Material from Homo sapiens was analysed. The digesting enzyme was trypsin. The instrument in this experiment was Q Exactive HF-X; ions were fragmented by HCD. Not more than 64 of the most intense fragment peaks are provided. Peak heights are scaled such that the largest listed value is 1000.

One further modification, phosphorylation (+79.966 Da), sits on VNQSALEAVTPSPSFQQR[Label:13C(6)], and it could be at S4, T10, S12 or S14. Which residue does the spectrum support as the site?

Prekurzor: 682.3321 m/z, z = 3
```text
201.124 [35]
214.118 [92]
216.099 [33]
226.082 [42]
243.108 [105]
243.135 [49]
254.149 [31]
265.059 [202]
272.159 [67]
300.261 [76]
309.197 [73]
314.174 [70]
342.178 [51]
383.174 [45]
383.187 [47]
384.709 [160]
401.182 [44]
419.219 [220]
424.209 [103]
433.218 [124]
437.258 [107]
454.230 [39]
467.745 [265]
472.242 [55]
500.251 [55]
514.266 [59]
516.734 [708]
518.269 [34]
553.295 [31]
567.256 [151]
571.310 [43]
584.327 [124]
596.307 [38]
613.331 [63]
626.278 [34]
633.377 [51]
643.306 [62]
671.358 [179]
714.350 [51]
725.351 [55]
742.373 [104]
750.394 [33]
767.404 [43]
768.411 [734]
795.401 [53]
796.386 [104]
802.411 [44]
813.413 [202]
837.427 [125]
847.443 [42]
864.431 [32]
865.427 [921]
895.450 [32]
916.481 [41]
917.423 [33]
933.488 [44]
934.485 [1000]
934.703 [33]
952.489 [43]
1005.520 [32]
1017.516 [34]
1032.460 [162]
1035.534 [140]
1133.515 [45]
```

Compatible with y8^2 at 516.734 and y8 at 1032.460: S12. Not compatible: T10. y6^2 at 384.709, y5 at 671.358 and y6 at 768.411 can be explained by S12 but not by S14. What is seen for y8^2 at 516.734, b8 at 813.413 and y8 at 1032.460 fits S12 and does not fit S4. The site is S12, and the peptide is written VNQSALEAVTPS[Phospho]PSFQQR[Label:13C(6)].

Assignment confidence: 0.99
Labelled peaks:
ion	m/z
y2	309.197
y3	437.258
y4	584.327
y5	671.358
y6	768.411
y6^2	384.709
y8	1032.460
y8^2	516.734
y9	1133.515
y9^2	567.256
b2	214.118
b3	342.178
b5	500.251
b6	613.331
b7	742.373
b8	813.413
y6-H2O	750.394
y7-H3PO4	837.427
y7-H3PO4^2	419.219
y8-H3PO4	934.485
y8-H3PO4^2	467.745
y9-H3PO4	1035.534
y9-H3PO4^2	518.269
y11-H2O^2	643.306
b6-NH3	596.307
b7-NH3	725.351
b8-H2O	795.401
b8-NH3	796.386
b9-NH3	895.450
int(VT)	201.124
int(QS)	216.099
int(NQ)	243.108
int(LE)	243.135
int(SAL-H2O)	254.149
int(PS[Phospho])	265.059
int(SAL)	272.159
int(ALE)	314.174